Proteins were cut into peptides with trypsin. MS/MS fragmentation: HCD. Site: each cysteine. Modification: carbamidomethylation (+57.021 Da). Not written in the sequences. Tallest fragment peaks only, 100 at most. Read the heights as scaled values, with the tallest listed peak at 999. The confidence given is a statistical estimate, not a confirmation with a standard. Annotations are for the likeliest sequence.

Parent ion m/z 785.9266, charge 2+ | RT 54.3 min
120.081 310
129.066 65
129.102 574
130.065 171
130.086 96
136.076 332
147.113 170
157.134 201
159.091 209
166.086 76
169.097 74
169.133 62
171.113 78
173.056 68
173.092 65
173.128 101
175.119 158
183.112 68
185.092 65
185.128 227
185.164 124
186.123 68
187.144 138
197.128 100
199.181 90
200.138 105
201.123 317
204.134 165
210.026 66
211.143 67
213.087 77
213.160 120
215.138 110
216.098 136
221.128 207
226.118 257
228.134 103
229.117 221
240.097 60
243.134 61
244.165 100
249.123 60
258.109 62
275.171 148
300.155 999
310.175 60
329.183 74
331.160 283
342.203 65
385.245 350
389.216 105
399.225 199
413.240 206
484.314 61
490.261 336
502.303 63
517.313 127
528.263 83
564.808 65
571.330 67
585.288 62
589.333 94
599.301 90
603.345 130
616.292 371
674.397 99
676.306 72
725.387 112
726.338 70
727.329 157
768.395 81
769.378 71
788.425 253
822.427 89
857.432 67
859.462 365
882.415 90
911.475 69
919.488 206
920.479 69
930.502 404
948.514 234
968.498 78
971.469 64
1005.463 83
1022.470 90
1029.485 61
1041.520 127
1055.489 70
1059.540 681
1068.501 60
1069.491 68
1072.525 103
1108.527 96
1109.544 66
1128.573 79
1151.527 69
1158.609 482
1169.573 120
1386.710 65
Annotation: 147.113 y1 +K, 204.134 y2 +G, 275.171 y3 +A, 389.216 y4 +N, 490.261 y5 +T, 603.345 y6 +I, 788.425 y8 +NA, 859.462 y9 +A, 930.502 y10 +A, 1059.540 y11 +E, 1158.609 y12 +V, 1386.710 y14 +DI, 185.128 b2 +LA, 300.155 b3 +D, 413.240 b4 +I, 968.498 b10, 129.102 y1-H2O, 130.086 y1-NH3, 186.123 y2-H2O, 157.134 a2, 385.245 a4, 329.183 int(ITN), 342.203 int(IVE), 399.225 int(ADIV)
Suggested sequence: LADIVEAANAITNAGK
Match probability: 99%
Modifications: none
Molecular formula: C67H115N19O24
Theoretical neutral mass: 1569.8362 Da
Backbone bonds with an ion: 13 of 15
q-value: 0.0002
Measured neutral mass: 1569.839 Da
Order not fixed by the main ion series: L1-A2, N9-A10